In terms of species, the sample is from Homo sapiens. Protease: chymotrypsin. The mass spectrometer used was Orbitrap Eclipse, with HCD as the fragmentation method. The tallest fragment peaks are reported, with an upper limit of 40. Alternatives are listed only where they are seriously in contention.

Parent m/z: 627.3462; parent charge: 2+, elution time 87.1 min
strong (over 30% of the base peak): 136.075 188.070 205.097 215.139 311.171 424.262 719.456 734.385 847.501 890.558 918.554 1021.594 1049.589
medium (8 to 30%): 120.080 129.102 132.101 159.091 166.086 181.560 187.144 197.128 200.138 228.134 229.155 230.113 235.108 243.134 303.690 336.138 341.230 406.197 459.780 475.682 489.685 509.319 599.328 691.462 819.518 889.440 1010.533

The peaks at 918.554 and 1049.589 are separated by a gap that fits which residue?
The match is methionine (M): gap 131.035, residue mass 131.040.

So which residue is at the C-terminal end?
The residue is tryptophan (W).

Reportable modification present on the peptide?
No, none.

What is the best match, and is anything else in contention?
ALRPAPIQAMW
How sure: almost certain, 99%
Runners-up: nothing close

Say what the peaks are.
m/z 159.091: Imm-W
m/z 205.097: y1
m/z 303.690: b6^2
m/z 336.138: y2
m/z 341.230: b3
m/z 424.262: b8^2
m/z 459.780: b9^2
m/z 509.319: b5
m/z 691.462: a7
m/z 719.456: b7
m/z 890.558: a9
m/z 918.554: b9
m/z 1021.594: a10
m/z 1049.589: b10

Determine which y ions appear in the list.
y1 and y2.

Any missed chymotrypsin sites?
Cleavage was missed after L2, for a total of 1.

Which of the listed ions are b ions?
b3, b5, b6, b7, b8, b9 and b10.

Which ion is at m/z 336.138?
m/z 336.138 is due to y2, that is, the last 2 residues (MW), charge 1+.